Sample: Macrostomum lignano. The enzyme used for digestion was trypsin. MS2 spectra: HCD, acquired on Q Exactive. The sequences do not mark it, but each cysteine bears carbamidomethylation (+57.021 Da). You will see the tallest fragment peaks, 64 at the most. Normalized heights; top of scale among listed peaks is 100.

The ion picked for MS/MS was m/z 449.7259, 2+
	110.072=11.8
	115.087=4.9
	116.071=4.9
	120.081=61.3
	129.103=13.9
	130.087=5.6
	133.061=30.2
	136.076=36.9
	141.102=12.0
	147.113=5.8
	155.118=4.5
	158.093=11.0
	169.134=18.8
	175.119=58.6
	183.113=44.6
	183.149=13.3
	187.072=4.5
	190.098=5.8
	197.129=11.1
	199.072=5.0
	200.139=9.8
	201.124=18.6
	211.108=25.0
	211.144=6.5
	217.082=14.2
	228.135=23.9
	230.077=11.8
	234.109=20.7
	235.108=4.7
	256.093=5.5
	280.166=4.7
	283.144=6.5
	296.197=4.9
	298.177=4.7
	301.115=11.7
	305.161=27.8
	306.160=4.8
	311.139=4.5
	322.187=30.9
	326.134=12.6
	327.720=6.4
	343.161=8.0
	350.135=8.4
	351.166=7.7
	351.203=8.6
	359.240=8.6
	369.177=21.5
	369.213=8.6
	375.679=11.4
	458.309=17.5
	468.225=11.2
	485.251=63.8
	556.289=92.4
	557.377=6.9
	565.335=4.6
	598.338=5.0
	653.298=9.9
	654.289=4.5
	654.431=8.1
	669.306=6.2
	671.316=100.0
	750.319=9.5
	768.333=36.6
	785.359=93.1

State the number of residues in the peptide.
Residue count: 7.

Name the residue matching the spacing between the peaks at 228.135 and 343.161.
The gap equals 115.026 and corresponds to aspartate (D), which has a residue mass of 115.027.

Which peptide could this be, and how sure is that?
LNDAYFR - 0.99

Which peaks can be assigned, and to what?
m/z 671.316: y5
m/z 785.359: y6
m/z 556.289: y4
m/z 485.251: y3
m/z 120.081: immonium F
m/z 175.119: y1
m/z 136.076: immonium Y
m/z 768.333: y6-NH3
m/z 322.187: y2
m/z 305.161: y2-NH3
m/z 211.108: b2-NH3
m/z 228.135: b2
m/z 326.134: b3-NH3
m/z 230.077: internal ND
m/z 301.115: internal NDA
m/z 468.225: y3-NH3
m/z 158.093: y1-NH3
m/z 653.298: y5-H2O
m/z 200.139: a2
m/z 350.135: internal DAY
m/z 343.161: b3
m/z 283.144: internal YF-CO
m/z 235.108: internal AY
m/z 311.139: internal YF
m/z 654.289: y5-NH3
m/z 187.072: internal DA

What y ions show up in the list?
y1, y2, y3, y4, y5 and y6.

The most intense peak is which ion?
It is y5 at m/z 671.316: the last 5 residues (DAYFR), charge 1+.